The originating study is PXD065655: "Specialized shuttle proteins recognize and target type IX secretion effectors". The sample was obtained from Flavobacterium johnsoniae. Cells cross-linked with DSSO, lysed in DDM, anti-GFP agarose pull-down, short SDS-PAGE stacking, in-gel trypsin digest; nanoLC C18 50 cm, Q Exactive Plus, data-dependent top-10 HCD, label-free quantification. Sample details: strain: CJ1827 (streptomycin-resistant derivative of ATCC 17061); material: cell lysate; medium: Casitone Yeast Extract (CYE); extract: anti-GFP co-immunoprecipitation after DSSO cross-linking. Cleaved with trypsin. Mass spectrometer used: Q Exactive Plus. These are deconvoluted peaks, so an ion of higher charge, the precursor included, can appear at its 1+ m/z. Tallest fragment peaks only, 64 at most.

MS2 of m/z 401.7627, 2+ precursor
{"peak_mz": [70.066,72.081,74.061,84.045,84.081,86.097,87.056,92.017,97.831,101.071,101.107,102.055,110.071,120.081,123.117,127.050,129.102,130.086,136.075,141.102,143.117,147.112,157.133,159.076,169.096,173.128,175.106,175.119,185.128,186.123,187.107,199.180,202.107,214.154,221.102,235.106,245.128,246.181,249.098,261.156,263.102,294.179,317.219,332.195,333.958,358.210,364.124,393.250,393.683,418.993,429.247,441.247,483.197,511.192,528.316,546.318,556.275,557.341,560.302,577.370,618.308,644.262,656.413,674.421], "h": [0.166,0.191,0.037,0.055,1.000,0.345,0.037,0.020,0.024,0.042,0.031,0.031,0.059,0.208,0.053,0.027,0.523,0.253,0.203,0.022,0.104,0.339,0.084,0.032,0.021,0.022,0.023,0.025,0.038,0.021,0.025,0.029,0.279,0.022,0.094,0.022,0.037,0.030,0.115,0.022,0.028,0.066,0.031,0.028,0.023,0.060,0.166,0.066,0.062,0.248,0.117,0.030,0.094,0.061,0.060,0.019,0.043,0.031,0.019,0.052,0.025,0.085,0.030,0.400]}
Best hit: KPFLAVK (probable)
Modified residues: none
Molecular formula: C40H67N9O8
Mass error: -0.5 ppm
Explained intensity: 60%
Bonds covered: 5 of 6
Order taken from the database: F3-L4
Peak annotations:
imm P	70.066
imm V	72.081
imm K-NH3	84.081
imm L/I	86.097
a1+	101.107
imm F	120.081
y1-H2O+	129.102
y1-NH3+	130.086
y1+	147.112
y2+	246.181
y3+	317.219
int(FLA)	332.195
int(PFL)	358.210
p-NH3++	393.250
int(PFLA)	429.247
int(PFLAV)	528.316
b5+	557.341
y5+	577.370
b6+	656.413
y6+	674.421